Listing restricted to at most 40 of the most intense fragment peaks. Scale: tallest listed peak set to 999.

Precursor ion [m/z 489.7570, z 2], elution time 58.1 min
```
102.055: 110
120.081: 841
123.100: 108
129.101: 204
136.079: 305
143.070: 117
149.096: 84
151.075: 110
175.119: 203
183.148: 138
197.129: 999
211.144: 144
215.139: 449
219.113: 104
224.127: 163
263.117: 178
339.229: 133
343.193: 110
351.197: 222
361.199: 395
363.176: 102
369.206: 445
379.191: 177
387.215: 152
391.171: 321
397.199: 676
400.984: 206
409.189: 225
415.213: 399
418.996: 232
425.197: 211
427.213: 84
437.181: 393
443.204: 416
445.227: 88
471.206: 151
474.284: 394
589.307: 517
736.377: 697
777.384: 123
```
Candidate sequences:
1) ELFDIWR	0.99
Mods: none
Formula: C47H67N11O12
Matched intensity: 32%
Bonds covered: 5 of 6
Observed mass: 977.499 Da
Order taken from the database: E1-L2
Identified fragments:
```
102.055: 110 [a_1]
120.081: 841 [imm. F]
123.100: 108 [unassigned]
129.101: 204 [unassigned]
136.079: 305 [unassigned]
143.070: 117 [unassigned]
149.096: 84 [unassigned]
151.075: 110 [unassigned]
175.119: 203 [y_1]
183.148: 138 [unassigned]
197.129: 999 [unassigned]
211.144: 144 [unassigned]
215.139: 449 [a_2]
219.113: 104 [unassigned]
224.127: 163 [unassigned]
263.117: 178 [unassigned]
339.229: 133 [unassigned]
343.193: 110 [unassigned]
351.197: 222 [unassigned]
361.199: 395 [y_2]
363.176: 102 [unassigned]
369.206: 445 [unassigned]
379.191: 177 [unassigned]
387.215: 152 [unassigned]
391.171: 321 [unassigned]
397.199: 676 [unassigned]
400.984: 206 [unassigned]
409.189: 225 [unassigned]
415.213: 399 [unassigned]
418.996: 232 [unassigned]
425.197: 211 [unassigned]
427.213: 84 [unassigned]
437.181: 393 [unassigned]
443.204: 416 [unassigned]
445.227: 88 [unassigned]
471.206: 151 [unassigned]
474.284: 394 [y_3]
589.307: 517 [y_4]
736.377: 697 [y_5]
777.384: 123 [unassigned]
```

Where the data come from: Peptides were generated by digestion with trypsin.